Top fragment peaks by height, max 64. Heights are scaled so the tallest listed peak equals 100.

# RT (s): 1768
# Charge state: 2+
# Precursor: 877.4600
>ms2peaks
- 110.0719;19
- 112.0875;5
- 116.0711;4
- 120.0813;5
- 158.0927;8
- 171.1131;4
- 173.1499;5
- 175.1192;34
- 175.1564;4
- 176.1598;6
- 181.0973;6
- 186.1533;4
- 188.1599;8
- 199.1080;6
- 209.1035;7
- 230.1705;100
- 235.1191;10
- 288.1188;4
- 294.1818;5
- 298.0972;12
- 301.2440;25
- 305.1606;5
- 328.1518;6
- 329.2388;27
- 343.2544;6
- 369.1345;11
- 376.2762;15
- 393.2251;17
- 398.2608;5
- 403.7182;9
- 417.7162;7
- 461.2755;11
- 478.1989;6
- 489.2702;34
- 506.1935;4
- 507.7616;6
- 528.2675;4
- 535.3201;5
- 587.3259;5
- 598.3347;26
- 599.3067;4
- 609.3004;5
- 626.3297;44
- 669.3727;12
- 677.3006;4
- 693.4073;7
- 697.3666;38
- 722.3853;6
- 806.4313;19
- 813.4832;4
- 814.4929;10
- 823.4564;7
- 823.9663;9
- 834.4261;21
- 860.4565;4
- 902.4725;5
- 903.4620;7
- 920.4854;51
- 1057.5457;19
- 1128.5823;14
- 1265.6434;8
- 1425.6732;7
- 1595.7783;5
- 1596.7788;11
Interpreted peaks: 175.1192 = y(1), 393.2251 = y(3), 609.3004 = y(5), 722.3853 = y(6), 920.4854 = y(8), 1057.5457 = y(9), 1128.5823 = y(10), 1265.6434 = y(11), 1425.6732 = y(12), 329.2388 = b(1), 489.2702 = b(2), 626.3297 = b(3), 697.3666 = b(4), 834.4261 = b(5), 158.0927 = y(1)-NH3, 305.1606 = y(2)-NH3, 902.4725 = y(8)-H2O, 903.4620 = y(8)-NH3, 507.7616 = b(7)-H2O(2+), 301.2440 = a(1), 461.2755 = a(2), 598.3347 = a(3), 669.3727 = a(4), 806.4313 = a(5), 171.1131 = PT-CO internal, 181.0973 = PT-H2O internal, 199.1080 = PT internal, 209.1035 = HA internal, 235.1191 = HP internal, 288.1188 = SEA internal, 298.0972 = C(cam)H internal, 369.1345 = C(cam)HA internal, 506.1935 = C(cam)HAH internal, 528.2675 = PTLSE internal, 599.3067 = PTLSEA internal, 110.0719 = imm(H), 112.0875 = imm(R-NH3), 120.0813 = imm(F), 230.1705 = intact tag
Top candidate: (tmt)-VC(cam)HAHPTLSEAFR - confident, 99%
Modifications: a TMT 6/10/11-plex tag on the N-terminus and carbamidomethylation on C2 | Calculated monoisotopic mass: 1752.8933 Da | Precursor error: +6.9 ppm | Bonds covered: 9 of 12 | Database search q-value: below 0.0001 | Taxon: Mus musculus | Precursor neutral mass: 1752.905 Da | Order not shown by the fragments: P6-T7, S9-E10, A11-F12

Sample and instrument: In terms of species, the sample is from Mus musculus. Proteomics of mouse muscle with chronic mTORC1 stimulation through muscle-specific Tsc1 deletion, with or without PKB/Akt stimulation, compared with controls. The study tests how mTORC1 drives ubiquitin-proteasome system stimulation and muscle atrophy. Experimental condition: material: skeletal muscle. Proteins were subjected to digestion with trypsin. What were the spectra measured on? Q Exactive HF.